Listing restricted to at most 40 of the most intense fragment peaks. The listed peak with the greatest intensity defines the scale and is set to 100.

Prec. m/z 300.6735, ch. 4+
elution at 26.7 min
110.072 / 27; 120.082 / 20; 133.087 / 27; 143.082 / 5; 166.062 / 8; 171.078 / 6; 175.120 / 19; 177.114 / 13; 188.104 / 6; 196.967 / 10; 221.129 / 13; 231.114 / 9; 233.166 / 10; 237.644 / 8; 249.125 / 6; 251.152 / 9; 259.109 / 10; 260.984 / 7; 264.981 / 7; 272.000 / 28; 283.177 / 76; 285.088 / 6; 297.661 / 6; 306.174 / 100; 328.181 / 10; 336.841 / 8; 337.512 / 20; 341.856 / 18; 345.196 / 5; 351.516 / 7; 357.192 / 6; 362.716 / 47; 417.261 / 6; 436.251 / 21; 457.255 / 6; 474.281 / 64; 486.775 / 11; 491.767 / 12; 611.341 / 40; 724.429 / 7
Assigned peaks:
mz,ion
306.174,y_5++
474.281,y_4+
362.716,y_6++
611.341,y_5+
110.072,immonium H
436.251,y_7++
120.082,immonium F
175.120,y_1+
221.129,internal TF-CO
486.775,y_8++
251.152,internal IH
231.114,internal TF-H2O
237.644,y_4++
724.429,y_6+
417.261,y_3+
297.661,y_5-NH3++
249.125,internal TF
457.255,y_4-NH3+
Best match: INTFIHGNKR (99%)
Mods: none
Calculated mass: 1198.6571 Da
Precursor mass error: +6.5 ppm
Bond coverage: 7 of 9
Source protein: Angiogenin (ANG, P03950)
Organism: Homo sapiens
Measured neutral mass: 1198.665 Da
Order not shown by the fragments: I1-N2, N8-K9

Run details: Species: Homo sapiens. Peptide fragmentation: HCD.